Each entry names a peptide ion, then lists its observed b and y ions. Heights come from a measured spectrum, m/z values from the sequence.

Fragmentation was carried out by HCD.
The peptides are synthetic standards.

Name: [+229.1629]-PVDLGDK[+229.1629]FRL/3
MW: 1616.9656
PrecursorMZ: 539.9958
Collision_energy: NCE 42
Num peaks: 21
132.10 4 y1
288.20 4 y2
327.22 2 b1
396.77 35 y4++
426.29 15 b2
435.27 4 y3
482.79 57 y6++
539.33 55 y7++
541.32 100 b3
592.36 20 b7++
596.85 4 y8++
646.38 2 y9++
654.40 6 b4
665.89 15 b8++
711.42 5 b5
792.53 4 y4
826.45 18 b6
964.58 8 y6
1077.66 4 y7
1192.69 8 y8
1291.76 3 y9

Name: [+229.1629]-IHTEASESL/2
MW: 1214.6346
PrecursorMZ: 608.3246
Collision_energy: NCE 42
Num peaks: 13
110.07 21 immonium H
132.10 37 y1
219.13 50 y2
343.25 64 b1
355.71 94 b4++
391.22 51 b5++
434.74 16 b6++
480.31 100 b2
581.36 33 b3
710.40 50 b4
781.44 25 b5
868.47 12 b6
997.52 4 b7

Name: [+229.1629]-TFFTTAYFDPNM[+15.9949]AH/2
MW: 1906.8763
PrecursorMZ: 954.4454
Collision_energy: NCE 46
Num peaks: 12
156.08 100 y1
227.11 20 y2
331.22 45 b1
374.15 2 y3
478.29 39 b2
585.24 1 y5
625.35 24 b3
726.40 16 b4
827.45 16 b5
898.49 11 b6
1061.55 3 b7
1323.65 1 b9

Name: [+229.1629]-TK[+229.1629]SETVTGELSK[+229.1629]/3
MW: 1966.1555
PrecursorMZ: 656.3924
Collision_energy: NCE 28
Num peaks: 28
232.16 1 y2++
288.70 2 y3++
331.22 3 b1
344.74 9 b2++
353.22 1 y4++
376.28 28 y1
388.26 7 b3++
432.26 5 y6++
452.78 50 b4++
463.31 65 y2
481.79 2 y7++
503.30 53 b5++
552.84 100 b6++
576.39 40 y3
603.36 78 b7++
631.87 24 b8++
696.39 56 b9++
705.43 9 y4
752.93 28 b10++
762.46 24 y5
796.45 9 b11++
818.98 2 y11++
863.50 21 y6
904.55 2 b4
962.57 4 y7
1005.60 1 b5
1063.62 4 y8
1104.67 2 b6

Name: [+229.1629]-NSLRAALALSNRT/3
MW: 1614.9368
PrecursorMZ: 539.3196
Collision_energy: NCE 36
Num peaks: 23
120.07 15 y1
276.17 6 y2
344.21 14 b1
350.72 81 b4++
386.24 18 b5++
390.21 5 y3
421.76 20 b6++
431.25 34 b2
477.24 52 y4
478.30 30 b7++
513.82 100 b8++
544.33 24 b3
570.36 90 b9++
590.33 58 y5
593.36 8 y11++
613.87 51 b10++
636.87 8 y12++
661.36 90 y6
670.90 50 b11++
774.45 39 y7
845.48 21 y8
916.52 35 y9
1026.63 6 b8

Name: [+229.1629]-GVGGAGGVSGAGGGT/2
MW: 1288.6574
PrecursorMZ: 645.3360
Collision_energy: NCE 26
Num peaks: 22
120.07 5 y1
177.09 9 y2
234.11 3 y3
287.19 1 b1
291.13 23 y4
362.17 8 y5
386.26 8 b2
419.19 19 y6
443.28 4 b3
506.22 32 y7
571.34 22 b5
628.36 16 b6
662.31 2 y9
685.38 38 b7
719.33 3 y10
784.45 100 b8
871.48 48 b9
928.50 25 b10
999.54 70 b11
1056.56 29 b12
1113.58 14 b13
1170.61 1 b14

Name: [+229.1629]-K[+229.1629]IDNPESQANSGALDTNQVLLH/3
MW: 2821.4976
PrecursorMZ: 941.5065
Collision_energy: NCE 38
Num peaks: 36
156.08 100 y1
269.16 30 y2
294.22 5 b1++
350.76 3 b2++
382.24 16 y3
408.27 99 b3++
465.29 35 b4++
513.82 12 b5++
578.34 47 b6++
587.43 16 b1
609.37 2 y5
621.86 28 b7++
685.89 33 b8++
700.51 5 b2
721.41 27 b9++
723.41 2 y6
778.43 17 b10++
815.54 34 b3
821.94 7 b11++
824.46 3 y7
850.45 12 b12++
885.97 20 b13++
929.58 22 b4
939.49 2 y8
942.52 5 b14++
1000.03 6 b15++
1026.63 1 b5
1050.55 2 b16++
1052.57 2 y9
1107.57 2 b17++
1155.68 7 b6
1180.63 1 y11
1242.71 3 b7
1267.66 1 y12
1370.77 3 b8
1441.81 2 b9

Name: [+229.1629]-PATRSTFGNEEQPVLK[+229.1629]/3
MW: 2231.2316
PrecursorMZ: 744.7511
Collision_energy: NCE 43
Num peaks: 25
328.21 5 b4++
343.24 2 y4++
371.72 2 b5++
376.28 100 y1
398.26 17 b2
422.25 2 b6++
489.36 89 y2
495.78 2 b7++
499.31 9 b3
524.29 5 b8++
581.31 16 b9++
588.43 27 y3
645.84 22 b10++
655.41 3 b4
685.48 61 y4
710.36 25 b11++
742.44 1 b5
774.39 18 b12++
813.54 2 y5
822.91 2 b13++
942.58 2 y6
1047.58 2 b8
1161.62 4 b9
1290.66 4 b10
1419.71 5 b11

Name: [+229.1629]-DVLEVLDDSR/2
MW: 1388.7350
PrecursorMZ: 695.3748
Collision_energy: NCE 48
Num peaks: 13
175.12 24 y1
262.15 100 y2
345.20 56 b1
377.18 15 y3
444.27 29 b2
492.20 2 y4
557.35 23 b3
605.29 1 y5
686.39 35 b4
704.36 4 y6
785.46 6 b5
946.48 1 y8
1045.55 2 y9

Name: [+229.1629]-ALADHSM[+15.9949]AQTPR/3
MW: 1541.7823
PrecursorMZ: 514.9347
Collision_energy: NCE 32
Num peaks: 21
175.12 5 y1
272.17 9 y2
301.21 5 b1
369.21 45 b5++
373.22 9 y3
412.73 29 b6++
414.29 6 b2
472.22 9 y8++
485.33 8 b3
486.24 10 b7++
501.28 16 y4
521.76 7 b8++
572.32 35 y5
585.79 6 b9++
600.36 100 b4
636.32 2 b10++
684.84 1 b11++
719.35 13 y6
737.41 8 b5
806.38 18 y7
824.45 1 b6

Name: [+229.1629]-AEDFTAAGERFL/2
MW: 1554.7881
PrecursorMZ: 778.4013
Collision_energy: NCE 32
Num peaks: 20
132.10 1 y1
279.17 15 y2
301.21 27 b1
430.25 25 b2
435.27 28 y3
545.28 100 b3
564.31 2 y4
621.34 6 y5
639.32 48 b10++
692.35 16 b4
712.85 12 b11++
763.41 8 y7
793.39 14 b5
864.43 22 b6
935.47 13 b7
992.49 6 b8
1011.53 35 y9
1121.53 7 b9
1126.55 7 y10
1255.60 6 y11

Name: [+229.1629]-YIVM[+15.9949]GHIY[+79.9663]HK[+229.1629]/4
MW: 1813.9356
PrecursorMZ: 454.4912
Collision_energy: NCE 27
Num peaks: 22
257.17 9 y2++
336.17 14 y5+++
355.18 6 y6+++
376.28 39 y1
378.69 9 y3++
393.23 35 b1
404.19 17 y7+++
435.23 21 y4++
437.22 10 y8+++
473.75 6 b6++
480.56 28 b9+++
503.76 24 y5++
506.32 100 b2
513.33 10 y2
530.30 3 b7++
532.27 92 y6++
605.39 46 b3
605.79 75 y7++
651.81 5 b8++
655.32 16 y8++
756.36 7 y3
869.45 3 y4

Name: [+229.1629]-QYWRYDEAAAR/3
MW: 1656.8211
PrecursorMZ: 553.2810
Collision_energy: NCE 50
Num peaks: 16
175.12 100 y1
246.16 10 y2
317.19 8 y3
358.23 94 b1
388.23 27 y4
432.24 6 b4++
513.77 1 b5++
517.27 35 y5
521.29 43 b2
571.29 33 b6++
632.30 13 y6
635.81 7 b7++
671.32 1 b8++
707.37 8 b3
795.36 12 y7
1141.56 2 b6